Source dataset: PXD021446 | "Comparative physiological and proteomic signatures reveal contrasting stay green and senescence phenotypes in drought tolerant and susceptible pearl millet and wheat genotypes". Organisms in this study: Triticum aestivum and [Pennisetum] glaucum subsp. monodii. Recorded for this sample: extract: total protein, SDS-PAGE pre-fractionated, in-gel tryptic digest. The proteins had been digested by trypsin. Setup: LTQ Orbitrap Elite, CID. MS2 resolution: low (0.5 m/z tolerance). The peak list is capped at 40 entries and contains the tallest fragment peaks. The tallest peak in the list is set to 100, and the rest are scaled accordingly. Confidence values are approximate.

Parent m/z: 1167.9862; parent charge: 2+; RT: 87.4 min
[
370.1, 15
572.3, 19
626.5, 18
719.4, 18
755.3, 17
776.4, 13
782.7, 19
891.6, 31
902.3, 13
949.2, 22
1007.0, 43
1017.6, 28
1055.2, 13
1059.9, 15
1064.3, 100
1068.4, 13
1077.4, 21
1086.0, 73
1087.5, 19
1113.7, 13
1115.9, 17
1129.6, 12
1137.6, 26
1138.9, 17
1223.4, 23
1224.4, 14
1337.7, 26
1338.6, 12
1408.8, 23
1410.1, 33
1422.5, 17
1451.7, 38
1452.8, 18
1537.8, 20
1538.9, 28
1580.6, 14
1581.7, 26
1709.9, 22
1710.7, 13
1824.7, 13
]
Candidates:
- LQQEEELAK[+43.0058]HMAEEDDDDF (35%)
- something unlisted (65%)
Observed mass: 2333.958 Da
Assignments: y6 (755.3); y10 (1223.4); b12 (1451.7); b14 (1709.9); y9-H2O (1068.4); y10 isotope (1224.4); b12 isotope (1452.8); b14 isotope (1710.7)